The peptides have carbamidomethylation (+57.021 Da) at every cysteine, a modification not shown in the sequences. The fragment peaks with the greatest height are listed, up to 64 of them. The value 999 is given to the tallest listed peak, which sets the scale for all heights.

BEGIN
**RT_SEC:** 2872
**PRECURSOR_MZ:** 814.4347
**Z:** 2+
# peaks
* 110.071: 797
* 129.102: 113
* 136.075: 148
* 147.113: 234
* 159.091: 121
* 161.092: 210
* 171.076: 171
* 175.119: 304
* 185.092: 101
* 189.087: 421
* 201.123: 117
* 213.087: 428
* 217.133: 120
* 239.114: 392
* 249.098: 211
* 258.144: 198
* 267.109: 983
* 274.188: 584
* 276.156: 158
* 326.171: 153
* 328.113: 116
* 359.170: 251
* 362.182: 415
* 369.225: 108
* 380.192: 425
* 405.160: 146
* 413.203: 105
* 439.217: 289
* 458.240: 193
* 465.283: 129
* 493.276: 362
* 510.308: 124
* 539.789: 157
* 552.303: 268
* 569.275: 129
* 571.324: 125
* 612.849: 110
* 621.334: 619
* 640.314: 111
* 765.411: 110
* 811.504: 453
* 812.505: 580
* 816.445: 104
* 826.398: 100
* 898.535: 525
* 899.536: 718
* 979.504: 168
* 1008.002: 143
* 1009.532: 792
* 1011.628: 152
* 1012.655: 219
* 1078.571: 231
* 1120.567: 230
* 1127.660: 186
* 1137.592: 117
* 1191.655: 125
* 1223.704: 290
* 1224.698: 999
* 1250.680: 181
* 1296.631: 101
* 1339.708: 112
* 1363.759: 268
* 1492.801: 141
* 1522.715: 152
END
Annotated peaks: a2+ = 161.092, b2-H2O+ = 171.076, y1+ = 175.119, b2+ = 189.087, y2+ = 274.188, b4+ = 405.160, y7+ = 811.504, y8+ = 898.535, y9+ = 1011.628, y11+ = 1223.704
Interpretation: TSTDPDISPVLLDVR, 99%
Mods: none
Theoretical neutral mass: 1626.8465 Da
Cleavages seen: 7 of 14
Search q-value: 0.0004
Protein: 17-beta hydroxysteroid dehydrogenase 2 (HSD17B2, Q0PHW6)
Organism: Bos taurus
Precursor neutral mass: 1626.855 Da
Stretches of unproven order: T1-S2, T3-D4, P5-D6, P9-D13

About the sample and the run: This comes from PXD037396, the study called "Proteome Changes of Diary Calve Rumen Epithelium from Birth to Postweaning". The material is from Bos taurus. The sample: strain: Holstein; material: rumen epithelium. Enzymatic digestion was performed using trypsin. Recorded with HCD fragmentation (instrument: Q Exactive HF).